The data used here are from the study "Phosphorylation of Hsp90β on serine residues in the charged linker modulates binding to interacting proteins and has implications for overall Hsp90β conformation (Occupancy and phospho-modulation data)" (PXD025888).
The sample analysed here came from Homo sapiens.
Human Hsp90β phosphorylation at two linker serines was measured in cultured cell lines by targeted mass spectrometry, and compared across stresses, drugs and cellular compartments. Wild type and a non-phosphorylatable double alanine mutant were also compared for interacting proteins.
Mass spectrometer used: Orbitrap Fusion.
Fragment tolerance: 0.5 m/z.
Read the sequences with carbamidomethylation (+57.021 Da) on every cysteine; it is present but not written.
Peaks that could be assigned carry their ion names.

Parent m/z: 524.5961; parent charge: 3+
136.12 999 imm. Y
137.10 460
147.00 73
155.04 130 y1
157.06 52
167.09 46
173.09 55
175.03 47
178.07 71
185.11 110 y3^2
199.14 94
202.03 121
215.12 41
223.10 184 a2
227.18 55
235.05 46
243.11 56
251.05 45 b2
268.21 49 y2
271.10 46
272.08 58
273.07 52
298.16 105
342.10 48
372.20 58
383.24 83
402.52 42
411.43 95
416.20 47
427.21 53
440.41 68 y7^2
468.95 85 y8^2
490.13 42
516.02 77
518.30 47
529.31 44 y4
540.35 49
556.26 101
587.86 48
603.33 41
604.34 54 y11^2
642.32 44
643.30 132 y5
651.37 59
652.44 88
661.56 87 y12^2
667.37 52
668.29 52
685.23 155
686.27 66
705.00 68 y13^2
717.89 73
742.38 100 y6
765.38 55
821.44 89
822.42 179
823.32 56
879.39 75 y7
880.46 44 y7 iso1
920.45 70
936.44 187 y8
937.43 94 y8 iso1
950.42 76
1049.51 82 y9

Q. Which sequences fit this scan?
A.
* YSNSALGHVNCTIK[Label:13C(6)15N(2)] (confidence 0.99)